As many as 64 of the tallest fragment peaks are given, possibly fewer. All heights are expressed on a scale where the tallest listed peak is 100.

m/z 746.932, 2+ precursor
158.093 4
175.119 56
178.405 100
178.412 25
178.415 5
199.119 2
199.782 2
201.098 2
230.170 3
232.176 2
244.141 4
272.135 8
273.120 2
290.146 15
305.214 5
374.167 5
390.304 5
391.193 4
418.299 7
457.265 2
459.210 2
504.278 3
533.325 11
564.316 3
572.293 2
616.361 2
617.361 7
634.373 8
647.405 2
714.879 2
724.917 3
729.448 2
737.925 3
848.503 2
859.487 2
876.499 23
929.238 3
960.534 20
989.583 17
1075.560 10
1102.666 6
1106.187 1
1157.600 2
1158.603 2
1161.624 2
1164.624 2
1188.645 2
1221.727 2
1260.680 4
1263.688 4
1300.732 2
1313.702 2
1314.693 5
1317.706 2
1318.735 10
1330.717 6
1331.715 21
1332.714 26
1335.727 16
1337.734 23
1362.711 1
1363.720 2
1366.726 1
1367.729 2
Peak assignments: y1+ (175.119); y2+ (290.146); y3+ (391.193); y4+ (504.278); y5+ (617.361); y7+ (859.487); y8+ (960.534); y9+ (1075.560); b1+ (418.299); b2+ (533.325); b3+ (634.373); b5+ (876.499); b6+ (989.583); b7+ (1102.666); b9+ (1318.735); y1-NH3+ (158.093); y2-H2O+ (272.135); y2-NH3+ (273.120); y3-NH3+ (374.167); b3-H2O+ (616.361); b4-H2O+ (729.448); b9-H2O+ (1300.732); a1+ (390.304); a5+ (848.503); prec-H2O++ (737.925); TIEI internal (457.265); DTIE internal (459.210); whole tag (305.214)
Possible identities:
1) [TMTpro]-IDTIEIITDR (prob. 99%)
Modified residues: a TMTpro tag on the N-terminus; Chemical formula: C59[13C]7H114N14[15N]2O22; Explained intensity: 46%; From protein: Heterogeneous nuclear ribonucleoproteins A2/B1 (HNRNPA2B1, P22626); Taxon: Homo sapiens

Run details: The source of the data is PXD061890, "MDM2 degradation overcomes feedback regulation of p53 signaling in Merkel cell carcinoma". The sample material stems from Homo sapiens. Digestion of the proteins employed trypsin. Fragment spectra were generated by HCD and measured on Orbitrap Fusion Lumos.